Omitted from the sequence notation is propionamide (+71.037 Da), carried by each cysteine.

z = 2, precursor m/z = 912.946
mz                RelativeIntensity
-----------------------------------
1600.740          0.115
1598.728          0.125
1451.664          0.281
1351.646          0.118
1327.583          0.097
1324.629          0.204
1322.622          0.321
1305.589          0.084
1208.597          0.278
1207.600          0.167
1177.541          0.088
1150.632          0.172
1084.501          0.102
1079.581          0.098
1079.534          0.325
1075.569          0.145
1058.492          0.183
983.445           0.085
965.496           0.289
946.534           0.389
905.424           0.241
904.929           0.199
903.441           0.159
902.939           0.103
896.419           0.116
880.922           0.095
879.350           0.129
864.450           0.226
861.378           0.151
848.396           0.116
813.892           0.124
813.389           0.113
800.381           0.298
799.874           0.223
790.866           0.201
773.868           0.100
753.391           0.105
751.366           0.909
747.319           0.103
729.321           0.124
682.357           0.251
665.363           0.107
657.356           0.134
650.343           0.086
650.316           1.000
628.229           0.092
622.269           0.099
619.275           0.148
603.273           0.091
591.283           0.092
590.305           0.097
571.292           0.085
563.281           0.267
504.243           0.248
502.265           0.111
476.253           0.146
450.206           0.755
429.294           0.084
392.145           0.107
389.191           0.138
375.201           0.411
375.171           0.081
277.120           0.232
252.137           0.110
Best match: VTCVEM[+15.9949]EPLAEYVVR (high, 90%)
Modified residues: oxidation on M6 | Calculated mass: 1823.8798 Da | Cleavages seen: 6 of 14 | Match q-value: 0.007 | Source protein: Receptor-type tyrosine-protein phosphatase kappa (PTPRK, Q15262) | Position in protein: 1011-1025 | Protein's organism: Homo sapiens | Observed mass: 1823.877 Da
Peak annotations:
375.171 b3
603.273 b5
665.363 y5
879.350 b7
946.534 y8
1075.569 y9
1351.646 y11
Likely co-fragmented peptide: NLFEDQNTLTSICEK (2+, m/z 913.44): b3 375.201, b4 504.243, y4 563.281, y5 650.316, y8 965.496, y9 1079.534, y11 1322.622, y12 1451.664, y13 1598.728

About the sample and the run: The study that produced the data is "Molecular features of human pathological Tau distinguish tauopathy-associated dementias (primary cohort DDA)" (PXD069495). Sample source (organism): Homo sapiens. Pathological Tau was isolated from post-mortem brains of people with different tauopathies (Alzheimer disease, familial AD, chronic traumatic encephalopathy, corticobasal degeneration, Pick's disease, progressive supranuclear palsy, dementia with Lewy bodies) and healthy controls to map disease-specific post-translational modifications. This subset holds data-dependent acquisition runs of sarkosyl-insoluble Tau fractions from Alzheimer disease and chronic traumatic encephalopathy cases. Experimental condition: material: cerebral cortex; clinical group: Alzheimer disease; extract: sarkosyl-insoluble fraction. Peptides were generated by digestion with trypsin. Which instrument? timsTOF Pro.